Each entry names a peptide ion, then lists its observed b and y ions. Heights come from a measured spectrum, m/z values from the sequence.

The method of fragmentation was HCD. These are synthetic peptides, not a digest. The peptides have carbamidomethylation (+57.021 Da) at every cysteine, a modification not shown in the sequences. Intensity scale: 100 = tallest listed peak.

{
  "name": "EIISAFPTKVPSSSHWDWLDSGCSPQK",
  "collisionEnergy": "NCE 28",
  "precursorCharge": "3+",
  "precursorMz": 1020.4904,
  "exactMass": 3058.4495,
  "peakList": {"147.113": [9, "y1"],"243.134": [100, "b2"],"275.171": [6, "y2"],"356.218": [28, "b3"],"372.224": [76, "y3"],"443.250": [12, "b4"],"459.256": [23, "y4"],"514.287": [19, "b5"],"619.287": [6, "y5"],"661.356": [16, "b6"],"676.308": [19, "y6"],"758.408": [3, "b7"],"763.340": [58, "y7"],"791.417": [12, "b15++"],"808.352": [10, "y13++"],"878.367": [47, "y8"],"884.457": [6, "b16++"],"941.970": [14, "b17++"],"987.426": [36, "y17++"],"991.451": [34, "y9"],"1035.010": [4, "b18++"],"1036.960": [11, "y18++"],"1086.619": [23, "b10"],"1091.552": [3, "b19++"],"1101.008": [5, "y19++"],"1151.531": [6, "y20++"],"1177.531": [48, "y10"],"1192.582": [8, "b21++"],"1200.058": [46, "y21++"],"1273.592": [7, "y22++"],"1292.558": [40, "y11"],"1309.111": [5, "y23++"],"1344.624": [10, "b24++"],"1352.627": [11, "y24++"],"1409.169": [5, "y25++"],"1444.768": [8, "b14"],"1478.637": [22, "y12"],"1615.696": [4, "y13"],"1702.728": [3, "y14"],"1973.845": [15, "y17"]}
}

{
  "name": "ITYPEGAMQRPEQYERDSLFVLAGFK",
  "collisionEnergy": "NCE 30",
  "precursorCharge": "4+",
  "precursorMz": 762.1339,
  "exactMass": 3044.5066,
  "peakList": {"147.113": [8, "y1"],"215.139": [18, "b2"],"268.166": [1, "y5++"],"294.181": [7, "y2"],"351.203": [8, "y3"],"422.240": [6, "y4"],"535.324": [4, "y5"],"626.856": [2, "y11++"],"634.392": [1, "y6"],"728.380": [2, "y18+++"],"772.060": [2, "y19+++"],"795.739": [1, "y20+++"],"814.746": [17, "y21+++"],"836.938": [3, "y14++"],"857.760": [16, "y22+++"],"890.111": [100, "y23+++"],"944.466": [40, "y24+++"],"949.986": [3, "y16++"],"978.148": [17, "y25+++"],"981.577": [1, "y9"],"1221.615": [1, "y21++"],"1334.663": [2, "y23++"]}
}

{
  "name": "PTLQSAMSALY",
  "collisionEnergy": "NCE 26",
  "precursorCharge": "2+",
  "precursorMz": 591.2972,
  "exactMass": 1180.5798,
  "peakList": {"182.081": [100, "y1"],"295.165": [43, "y2"],"440.250": [21, "b4"],"598.320": [14, "b6"],"729.360": [20, "b7"],"816.392": [17, "b8"],"887.429": [84, "b9"],"1000.513": [27, "b10"]}
}

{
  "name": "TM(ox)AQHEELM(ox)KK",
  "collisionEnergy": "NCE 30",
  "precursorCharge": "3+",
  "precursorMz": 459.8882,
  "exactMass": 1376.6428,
  "peakList": {"147.113": [29, "y1"],"249.090": [16, "b2"],"275.208": [11, "y2"],"293.126": [2, "b5++"],"357.647": [2, "b6++"],"397.210": [3, "y6++"],"422.169": [3, "b7++"],"422.243": [7, "y3"],"448.186": [2, "b4"],"465.739": [33, "y7++"],"529.769": [6, "y8++"],"535.327": [7, "y4"],"565.287": [100, "y9++"],"638.805": [34, "y10++"],"664.370": [10, "y5"],"793.412": [13, "y6"],"843.330": [2, "b7"],"930.471": [9, "y7"],"956.414": [2, "b8"]}
}

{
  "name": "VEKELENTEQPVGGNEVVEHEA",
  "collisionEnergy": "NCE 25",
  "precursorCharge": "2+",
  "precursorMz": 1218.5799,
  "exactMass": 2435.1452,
  "peakList": {"229.118": [2, "b2"],"356.156": [34, "y3"],"357.213": [6, "b3"],"485.199": [23, "y4"],"486.256": [15, "b4"],"584.267": [21, "y5"],"599.340": [15, "b5"],"683.336": [9, "y6"],"728.383": [18, "b6"],"812.378": [4, "y7"],"842.425": [11, "b7"],"877.416": [1, "b16++"],"919.414": [1, "y17++"],"926.950": [1, "b17++"],"943.473": [9, "b8"],"976.484": [1, "b18++"],"983.443": [10, "y9"],"1040.464": [41, "y10"],"1040.477": [41, "y19++"],"1072.516": [18, "b9"],"1104.524": [13, "y20++"],"1109.535": [11, "b20++"],"1139.533": [5, "y11"],"1169.046": [2, "y21++"],"1174.056": [20, "b21++"],"1200.574": [58, "b10"],"1236.585": [100, "y12"],"1297.627": [1, "b11"],"1364.644": [9, "y13"],"1396.695": [15, "b12"],"1453.717": [3, "b13"],"1493.687": [9, "y14"],"1510.738": [1, "b14"],"1594.734": [7, "y15"],"1624.781": [2, "b15"],"1708.777": [10, "y16"],"1753.824": [3, "b16"],"1837.820": [4, "y17"],"1852.892": [4, "b17"],"1950.904": [4, "y18"],"1951.961": [8, "b18"]}
}

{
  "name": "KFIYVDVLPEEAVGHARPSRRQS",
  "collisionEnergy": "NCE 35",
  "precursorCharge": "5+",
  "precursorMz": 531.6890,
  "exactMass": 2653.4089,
  "peakList": {"106.050": [10, "y1"],"276.171": [1, "b2"],"365.701": [1, "y6++"],"384.543": [2, "y10+++"],"389.255": [3, "b3"],"417.566": [2, "y11+++"],"441.245": [6, "y12+++"],"443.752": [1, "y7++"],"484.259": [14, "y13+++"],"527.273": [19, "y14+++"],"547.800": [3, "y9++"],"552.318": [6, "b4"],"559.624": [100, "y15+++"],"576.311": [10, "y10++"],"590.314": [2, "b16+++"],"597.319": [2, "y16+++"],"625.845": [6, "y11++"],"661.363": [11, "y12++"],"725.885": [18, "y13++"],"752.408": [2, "b13++"],"766.413": [24, "b6"],"790.406": [20, "y14++"],"838.932": [3, "y15++"],"865.482": [21, "b7"],"978.566": [3, "b8"]}
}

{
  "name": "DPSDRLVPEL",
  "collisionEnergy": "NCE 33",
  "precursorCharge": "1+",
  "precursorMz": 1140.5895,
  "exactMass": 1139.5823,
  "peakList": {"213.087": [1, "b2"],"261.145": [1, "y2"],"300.119": [1, "b3"],"358.197": [2, "y3"],"415.146": [1, "b4"],"457.266": [1, "y4"],"571.247": [2, "b5"],"684.331": [1, "b6"],"726.451": [11, "y6"],"783.400": [2, "b7"],"841.478": [1, "y7"],"928.510": [1, "y8"],"1009.495": [2, "b9"],"1025.563": [100, "y9"]}
}

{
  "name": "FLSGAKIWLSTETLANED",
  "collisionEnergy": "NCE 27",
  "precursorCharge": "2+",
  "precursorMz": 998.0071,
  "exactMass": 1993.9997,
  "peakList": {"261.160": [21, "b2"],"263.087": [30, "y2"],"377.130": [64, "y3"],"448.167": [49, "y4"],"476.250": [19, "b5"],"561.251": [26, "y5"],"604.345": [18, "b6"],"662.299": [17, "y6"],"667.361": [19, "b12++"],"717.429": [61, "b7"],"717.885": [56, "b13++"],"774.427": [16, "b14++"],"809.946": [16, "b15++"],"866.967": [7, "b16++"],"892.389": [7, "y8"],"903.509": [60, "b8"],"931.488": [76, "b17++"],"979.421": [22, "y9"],"1016.593": [100, "b9"],"1092.505": [5, "y10"],"1103.625": [28, "b10"],"1204.672": [15, "b11"],"1278.585": [4, "y11"],"1333.715": [29, "b12"],"1434.763": [33, "b13"],"1547.847": [26, "b14"],"1618.884": [23, "b15"]}
}